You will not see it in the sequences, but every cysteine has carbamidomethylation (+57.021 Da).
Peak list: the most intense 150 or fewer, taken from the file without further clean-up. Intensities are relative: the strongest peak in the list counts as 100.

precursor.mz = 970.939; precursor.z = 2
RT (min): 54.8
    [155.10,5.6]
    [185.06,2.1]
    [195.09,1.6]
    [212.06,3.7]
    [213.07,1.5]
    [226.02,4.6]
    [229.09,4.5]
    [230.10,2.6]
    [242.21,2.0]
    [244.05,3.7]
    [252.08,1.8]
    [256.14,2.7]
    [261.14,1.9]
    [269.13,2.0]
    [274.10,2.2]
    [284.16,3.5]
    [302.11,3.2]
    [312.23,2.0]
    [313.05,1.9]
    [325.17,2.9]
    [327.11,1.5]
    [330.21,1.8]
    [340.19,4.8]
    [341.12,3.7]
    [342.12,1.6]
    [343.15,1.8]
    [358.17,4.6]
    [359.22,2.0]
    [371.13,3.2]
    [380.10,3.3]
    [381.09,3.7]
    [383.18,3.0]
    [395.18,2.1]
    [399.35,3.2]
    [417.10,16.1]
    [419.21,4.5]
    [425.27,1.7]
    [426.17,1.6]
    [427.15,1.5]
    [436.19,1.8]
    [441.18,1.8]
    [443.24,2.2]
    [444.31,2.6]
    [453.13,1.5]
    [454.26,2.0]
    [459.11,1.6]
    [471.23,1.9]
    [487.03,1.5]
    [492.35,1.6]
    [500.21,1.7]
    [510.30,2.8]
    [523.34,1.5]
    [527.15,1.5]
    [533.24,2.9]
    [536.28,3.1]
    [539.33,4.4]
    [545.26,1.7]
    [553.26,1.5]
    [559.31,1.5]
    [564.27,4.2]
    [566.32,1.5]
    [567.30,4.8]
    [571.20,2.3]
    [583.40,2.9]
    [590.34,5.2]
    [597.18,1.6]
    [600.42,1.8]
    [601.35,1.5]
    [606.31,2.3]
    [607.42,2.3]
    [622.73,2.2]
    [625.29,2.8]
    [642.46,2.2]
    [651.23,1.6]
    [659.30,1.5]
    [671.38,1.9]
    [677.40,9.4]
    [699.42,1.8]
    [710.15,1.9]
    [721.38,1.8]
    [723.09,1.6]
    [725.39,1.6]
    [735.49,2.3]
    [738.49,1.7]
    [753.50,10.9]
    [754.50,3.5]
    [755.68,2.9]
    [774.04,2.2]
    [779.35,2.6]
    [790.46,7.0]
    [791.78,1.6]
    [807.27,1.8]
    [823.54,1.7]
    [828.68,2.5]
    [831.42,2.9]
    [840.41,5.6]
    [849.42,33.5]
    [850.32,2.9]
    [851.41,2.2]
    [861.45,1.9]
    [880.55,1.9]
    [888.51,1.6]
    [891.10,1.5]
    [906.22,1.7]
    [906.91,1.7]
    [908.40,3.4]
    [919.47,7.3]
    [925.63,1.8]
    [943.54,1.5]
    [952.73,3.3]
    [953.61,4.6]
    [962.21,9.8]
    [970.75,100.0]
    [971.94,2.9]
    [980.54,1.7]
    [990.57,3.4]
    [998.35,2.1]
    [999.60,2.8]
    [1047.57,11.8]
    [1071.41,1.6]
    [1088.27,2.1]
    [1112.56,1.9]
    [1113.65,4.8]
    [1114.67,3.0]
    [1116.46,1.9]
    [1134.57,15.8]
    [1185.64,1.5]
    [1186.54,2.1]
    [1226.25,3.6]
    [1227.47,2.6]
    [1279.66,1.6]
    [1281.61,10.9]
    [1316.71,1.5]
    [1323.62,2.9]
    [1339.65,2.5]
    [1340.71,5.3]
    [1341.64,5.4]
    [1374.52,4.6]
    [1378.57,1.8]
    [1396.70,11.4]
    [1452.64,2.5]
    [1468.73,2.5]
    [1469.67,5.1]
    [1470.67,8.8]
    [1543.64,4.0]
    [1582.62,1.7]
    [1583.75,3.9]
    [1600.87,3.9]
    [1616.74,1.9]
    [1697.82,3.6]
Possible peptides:
- ENPGFDFSGAEISGNYTK[+8.0142] [firm]
Modified residues: a heavy SILAC label on K18 | Chemical formula: C79[13C]6H121N19[15N]2O31 | Intensity explained: 29% | Bond coverage: 16 of 17 | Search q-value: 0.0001 | Neutral mass: 1939.863 Da | Residues whose order the peaks leave open: E1-N2
Ion assignments:
155.10 → y1
244.05 → b2
256.14 → y2
380.10 → b4-H2O
381.09 → b4-NH3
419.21 → y3
533.24 → y4
545.26 → b5
590.34 → y5
677.40 → y6
779.35 → a7
790.46 → y7
807.27 → b7
849.42 → y16^2+
919.47 → y8
962.21 → parent-H2O^2+
990.57 → y9
1047.57 → y10
1134.57 → y11
1281.61 → y12
1323.62 → a13
1378.57 → y13-H2O
1396.70 → y13
1543.64 → y14
1583.75 → y15-NH3
1600.87 → y15
1697.82 → y16

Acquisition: Sampled organism(s): Homo sapiens. The sample: strain: HEK293 Flp-In T-REx; material: whole cell lysate; medium: SILAC DMEM high glucose with 10% dialyzed FBS; time: 72 h after siRNA transfection; silac mix: TRABD siRNA versus non-targeting siRNA. The peptides come from proteins digested with trypsin. These are HCD spectra acquired on Orbitrap Ascend. Fragment masses are of low resolution, good to about 0.5 m/z.